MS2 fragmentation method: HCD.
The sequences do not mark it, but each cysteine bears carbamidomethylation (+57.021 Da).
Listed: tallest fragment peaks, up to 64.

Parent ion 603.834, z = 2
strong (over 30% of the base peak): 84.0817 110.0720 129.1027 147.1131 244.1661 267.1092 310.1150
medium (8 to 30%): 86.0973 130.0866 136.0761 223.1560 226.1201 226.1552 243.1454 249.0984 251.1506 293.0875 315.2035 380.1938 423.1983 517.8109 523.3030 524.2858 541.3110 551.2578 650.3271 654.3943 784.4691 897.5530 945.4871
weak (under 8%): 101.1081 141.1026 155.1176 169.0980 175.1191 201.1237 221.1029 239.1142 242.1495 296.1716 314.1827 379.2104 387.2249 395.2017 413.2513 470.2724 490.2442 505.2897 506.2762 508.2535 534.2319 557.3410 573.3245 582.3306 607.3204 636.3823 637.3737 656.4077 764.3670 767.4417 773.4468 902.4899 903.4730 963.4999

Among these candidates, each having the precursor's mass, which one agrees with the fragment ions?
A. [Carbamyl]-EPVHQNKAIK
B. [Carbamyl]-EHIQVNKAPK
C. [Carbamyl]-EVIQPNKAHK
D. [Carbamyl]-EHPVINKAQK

Candidate B.

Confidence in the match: very high, 99%
What each peak is:
- 147.1131: y1
- 244.1661: y2
- 315.2035: y3
- 557.3410: y5
- 656.4077: y6
- 784.4691: y7
- 897.5530: y8
- 517.8109: y9^2
- 310.1150: b2
- 423.1983: b3
- 551.2578: b4
- 650.3271: b5
- 764.3670: b6
- 963.4999: b8
- 129.1027: y1-H2O
- 130.0866: y1-NH3
- 226.1552: y2-H2O
- 767.4417: y7-NH3
- 534.2319: b4-NH3
- 945.4871: b8-H2O
- 395.2017: a3
- 141.1026: int AP-CO
- 169.0980: int AP
- 223.1560: int HI-CO
- 242.1495: int IQ
- 243.1454: int NK
- 251.1506: int HI
- 314.1827: int NKA
- 379.2104: int HIQ
- 413.2513: int VNKA
- 470.2724: int QVNK
- 84.0817: Imm-K-NH3
- 86.0973: Imm-L/I
- 101.1081: Imm-K
- 110.0720: Imm-H